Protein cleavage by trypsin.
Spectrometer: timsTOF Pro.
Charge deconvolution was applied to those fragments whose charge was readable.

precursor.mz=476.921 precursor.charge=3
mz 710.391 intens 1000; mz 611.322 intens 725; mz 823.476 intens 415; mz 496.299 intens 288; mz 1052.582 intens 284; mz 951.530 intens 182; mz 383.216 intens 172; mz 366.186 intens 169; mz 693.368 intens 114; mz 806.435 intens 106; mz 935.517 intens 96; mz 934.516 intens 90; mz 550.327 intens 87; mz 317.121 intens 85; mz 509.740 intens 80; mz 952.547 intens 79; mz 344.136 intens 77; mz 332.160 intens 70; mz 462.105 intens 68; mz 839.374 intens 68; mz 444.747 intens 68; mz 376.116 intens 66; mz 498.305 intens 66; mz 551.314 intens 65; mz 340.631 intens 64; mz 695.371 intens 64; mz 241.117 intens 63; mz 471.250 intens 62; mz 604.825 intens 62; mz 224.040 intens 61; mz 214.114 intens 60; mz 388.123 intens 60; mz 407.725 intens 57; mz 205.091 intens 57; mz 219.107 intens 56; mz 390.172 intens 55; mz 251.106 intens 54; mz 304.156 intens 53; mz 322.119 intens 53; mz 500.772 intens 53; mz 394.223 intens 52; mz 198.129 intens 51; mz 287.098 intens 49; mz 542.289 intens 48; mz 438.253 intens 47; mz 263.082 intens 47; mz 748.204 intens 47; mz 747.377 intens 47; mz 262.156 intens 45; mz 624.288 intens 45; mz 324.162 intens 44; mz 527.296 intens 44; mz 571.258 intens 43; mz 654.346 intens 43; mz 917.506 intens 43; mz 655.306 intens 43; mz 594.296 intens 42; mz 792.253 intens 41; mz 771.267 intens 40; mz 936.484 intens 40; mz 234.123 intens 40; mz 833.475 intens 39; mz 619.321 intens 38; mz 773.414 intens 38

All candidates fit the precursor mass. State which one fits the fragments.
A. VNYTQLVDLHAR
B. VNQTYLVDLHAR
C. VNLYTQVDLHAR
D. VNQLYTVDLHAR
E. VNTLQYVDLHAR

Best fit: A
b and y ion matches: 7 for A, 5 for B, 4 for C, 4 for D and 4 for E.

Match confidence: firm, 99%
What each peak is: 366.186 (y(3)-NH3+), 383.216 (y(3)+), 471.250 (p-NH3+++), 496.299 (y(4)+), 594.296 (y(5)-NH3+), 611.322 (y(5)+), 619.321 (b(11)-NH3++), 693.368 (y(6)-NH3+), 710.391 (y(6)+), 823.476 (y(7)+), 934.516 (y(8)-NH3+), 935.517 (y(8)-NH3+ M+1), 951.530 (y(8)+), 1052.582 (y(9)+)